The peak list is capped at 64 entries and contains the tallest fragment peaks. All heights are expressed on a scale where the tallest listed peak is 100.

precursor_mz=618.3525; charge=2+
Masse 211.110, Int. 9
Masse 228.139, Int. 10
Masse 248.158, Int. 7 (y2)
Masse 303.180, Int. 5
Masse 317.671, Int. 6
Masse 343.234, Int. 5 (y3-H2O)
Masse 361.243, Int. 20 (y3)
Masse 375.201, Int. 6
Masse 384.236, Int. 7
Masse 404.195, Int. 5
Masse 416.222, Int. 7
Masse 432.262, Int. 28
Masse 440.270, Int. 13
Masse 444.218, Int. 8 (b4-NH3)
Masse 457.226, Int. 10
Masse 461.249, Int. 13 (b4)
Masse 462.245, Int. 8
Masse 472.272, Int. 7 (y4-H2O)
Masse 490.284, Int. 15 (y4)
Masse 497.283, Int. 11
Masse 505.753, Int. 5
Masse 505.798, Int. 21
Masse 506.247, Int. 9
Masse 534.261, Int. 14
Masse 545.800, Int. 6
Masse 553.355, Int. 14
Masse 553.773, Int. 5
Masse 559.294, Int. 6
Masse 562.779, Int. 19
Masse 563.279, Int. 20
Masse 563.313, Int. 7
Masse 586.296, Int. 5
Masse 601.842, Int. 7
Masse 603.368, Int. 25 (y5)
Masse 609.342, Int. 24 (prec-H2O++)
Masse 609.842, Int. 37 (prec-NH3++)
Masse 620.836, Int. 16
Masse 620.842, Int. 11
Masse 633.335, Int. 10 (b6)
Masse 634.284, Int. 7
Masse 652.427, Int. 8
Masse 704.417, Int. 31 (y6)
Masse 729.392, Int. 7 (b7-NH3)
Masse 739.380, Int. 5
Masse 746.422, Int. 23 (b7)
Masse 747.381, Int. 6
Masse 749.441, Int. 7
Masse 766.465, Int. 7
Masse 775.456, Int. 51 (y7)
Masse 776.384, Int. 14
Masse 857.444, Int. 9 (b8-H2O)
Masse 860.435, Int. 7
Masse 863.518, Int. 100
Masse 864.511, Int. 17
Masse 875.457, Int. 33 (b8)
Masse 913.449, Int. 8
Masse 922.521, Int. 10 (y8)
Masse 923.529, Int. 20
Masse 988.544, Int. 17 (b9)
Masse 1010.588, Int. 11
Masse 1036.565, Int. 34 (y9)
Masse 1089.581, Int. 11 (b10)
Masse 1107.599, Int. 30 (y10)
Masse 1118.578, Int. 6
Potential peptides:
1. KANFATLELTK, confident
Mods: none | Mass error: -1.4 ppm | Share of listed intensity explained: 45% | Bond coverage: 10 of 10 | Order taken from the database: none

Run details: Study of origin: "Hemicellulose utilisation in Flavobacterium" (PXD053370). Sample source (organism): Flavobacterium sp. F52. Sample conditions: strain: DSM2064 (UW101); material: whole cells; medium: minimal A medium with glucose. Proteolysis: trypsin. Measured on Orbitrap Fusion.